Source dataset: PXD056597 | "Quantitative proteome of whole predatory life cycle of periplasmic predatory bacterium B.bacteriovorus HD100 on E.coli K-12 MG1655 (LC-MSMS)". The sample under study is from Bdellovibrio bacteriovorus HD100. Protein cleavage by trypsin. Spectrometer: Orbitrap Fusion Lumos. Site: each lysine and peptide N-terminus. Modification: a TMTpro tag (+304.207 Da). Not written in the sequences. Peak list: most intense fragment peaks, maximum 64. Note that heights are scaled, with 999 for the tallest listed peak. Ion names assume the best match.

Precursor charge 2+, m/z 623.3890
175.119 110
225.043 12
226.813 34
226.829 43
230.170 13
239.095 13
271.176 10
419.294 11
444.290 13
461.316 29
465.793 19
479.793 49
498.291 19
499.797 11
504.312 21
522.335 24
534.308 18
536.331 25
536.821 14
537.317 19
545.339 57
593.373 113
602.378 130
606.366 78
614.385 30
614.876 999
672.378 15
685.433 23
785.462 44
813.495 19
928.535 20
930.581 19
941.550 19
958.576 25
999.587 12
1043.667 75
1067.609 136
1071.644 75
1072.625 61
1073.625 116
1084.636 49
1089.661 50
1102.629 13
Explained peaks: 175.119 -> y1; 672.378 -> y5; 785.462 -> y6; 461.316 -> b1; 958.576 -> b5; 479.793 -> b5^2; 1071.644 -> b6; 536.331 -> b6^2; 271.176 -> y2-NH3; 685.433 -> b3-NH3; 813.495 -> b4-NH3; 941.550 -> b5-NH3; 930.581 -> a5; 1043.667 -> a6; 614.385 -> precursor-H2O^2; 614.876 -> precursor-NH3^2
Best hit: RLQQQLR
Assignment confidence: 75%
Observed mass: 1244.763 Da